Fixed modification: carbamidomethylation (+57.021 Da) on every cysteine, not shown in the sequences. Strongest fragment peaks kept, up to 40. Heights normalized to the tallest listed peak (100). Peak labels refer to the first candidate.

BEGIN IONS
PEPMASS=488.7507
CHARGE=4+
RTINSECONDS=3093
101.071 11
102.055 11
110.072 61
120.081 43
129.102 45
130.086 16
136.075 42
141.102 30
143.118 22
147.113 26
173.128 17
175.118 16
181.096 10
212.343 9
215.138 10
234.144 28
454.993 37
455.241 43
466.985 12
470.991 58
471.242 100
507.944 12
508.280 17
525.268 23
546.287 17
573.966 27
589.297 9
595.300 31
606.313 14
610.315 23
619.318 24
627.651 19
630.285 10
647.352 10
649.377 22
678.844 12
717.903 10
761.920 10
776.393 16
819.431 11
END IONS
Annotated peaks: 101.071 -> imm Q, 110.072 -> imm H, 129.102 -> y1-H2O+, 130.086 -> y1-NH3+, 136.075 -> imm Y, 141.102 -> a2+, 147.113 -> y1+, 234.144 -> y2+, 470.991 -> y16++++, 471.242 -> y16++++ M+1, 507.944 -> y13+++, 508.280 -> y13+++ M+1, 525.268 -> y4+, 546.287 -> y14+++, 589.297 -> b11++, 595.300 -> y15+++, 627.651 -> y16+++, 649.377 -> y11++, 717.903 -> y12++
Best candidate: APM[Oxidation]DSHGLRPVLHYQSK, probability 0.99
Error: +0.1 ppm | Backbone bonds with an ion: 10 of 16 | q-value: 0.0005 | Order not fixed by the main ion series: G7-V11, L12-H13, Y14-Q15

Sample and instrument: Organism of origin: Mus musculus. Experimental condition: genotype: wild type; material: bladder; extract: integral membrane fraction (carbonate-extracted); time: adult. Peptides were produced with trypsin as the protease.